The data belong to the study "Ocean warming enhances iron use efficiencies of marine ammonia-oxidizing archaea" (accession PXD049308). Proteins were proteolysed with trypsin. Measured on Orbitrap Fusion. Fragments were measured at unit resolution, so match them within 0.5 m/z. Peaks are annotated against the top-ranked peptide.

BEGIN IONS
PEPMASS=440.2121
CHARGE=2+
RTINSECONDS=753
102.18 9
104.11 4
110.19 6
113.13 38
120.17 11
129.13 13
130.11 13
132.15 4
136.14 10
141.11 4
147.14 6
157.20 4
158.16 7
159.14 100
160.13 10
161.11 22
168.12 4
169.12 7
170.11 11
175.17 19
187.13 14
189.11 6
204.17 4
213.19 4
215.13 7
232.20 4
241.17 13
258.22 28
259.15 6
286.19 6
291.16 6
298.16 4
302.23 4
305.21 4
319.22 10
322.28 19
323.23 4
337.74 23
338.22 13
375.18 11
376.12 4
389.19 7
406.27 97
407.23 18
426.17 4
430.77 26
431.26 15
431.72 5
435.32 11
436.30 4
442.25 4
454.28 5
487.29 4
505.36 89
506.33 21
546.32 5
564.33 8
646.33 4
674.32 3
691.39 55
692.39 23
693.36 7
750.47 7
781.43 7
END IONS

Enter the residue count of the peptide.
Length: 8 residues.

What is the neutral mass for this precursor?
Applying (m/z − 1.00728) × 2 yields 878.410 Da.

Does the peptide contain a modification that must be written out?
No, there is none to report.

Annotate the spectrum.
175.17 [y1] | 232.20 [y2] | 319.22 [y3] | 406.27 [y4] | 505.36 [y5] | 691.39 [y6] | 189.11 [b2] | 375.18 [b3] | 157.20 [y1-H2O] | 158.16 [y1-NH3] | 215.13 [y2-NH3] | 302.23 [y3-NH3] | 389.19 [y4-NH3] | 487.29 [y5-H2O] | 161.11 [a2] | 431.26 [p-H2O^2] | 104.11 [imm M] | 159.14 [imm W] | 407.23 [y4+i] | 506.33 [y5+i] | 692.39 [y6+i]

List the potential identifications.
{"GMWVSSGR": 0.99}

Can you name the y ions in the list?
y1, y2, y3, y4, y5 and y6.

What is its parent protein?
Uncharacterized protein (Nmar_0195, A9A1X0), residues 79 to 86.

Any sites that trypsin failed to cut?
No, none.